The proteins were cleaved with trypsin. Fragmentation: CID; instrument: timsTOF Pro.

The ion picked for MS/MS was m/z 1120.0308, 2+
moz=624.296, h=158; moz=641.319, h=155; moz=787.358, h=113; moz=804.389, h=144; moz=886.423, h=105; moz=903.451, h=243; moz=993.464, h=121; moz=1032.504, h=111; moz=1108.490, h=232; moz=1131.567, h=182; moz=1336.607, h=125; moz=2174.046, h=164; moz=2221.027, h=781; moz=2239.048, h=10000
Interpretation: QGPTSVAYVEVN(deam)N(deam)NSM(ox)LNVGK [0.30]; alternatively QGPTSVAYVEVN(deam)NN(deam)SM(ox)LNVGK [0.30]; alternatively QGPTSVAYVEVN(deam)NNSM(ox)LN(deam)VGK [0.25]
Matched peaks under the best match:
y9+	993.464
y10+	1108.490
y12+	1336.607
b7+	641.319
b8+	804.389
b9+	903.451
b10+	1032.504
b11+	1131.567
b7-NH3+	624.296
b8-NH3+	787.358
b9-NH3+	886.423
precursor+	2239.048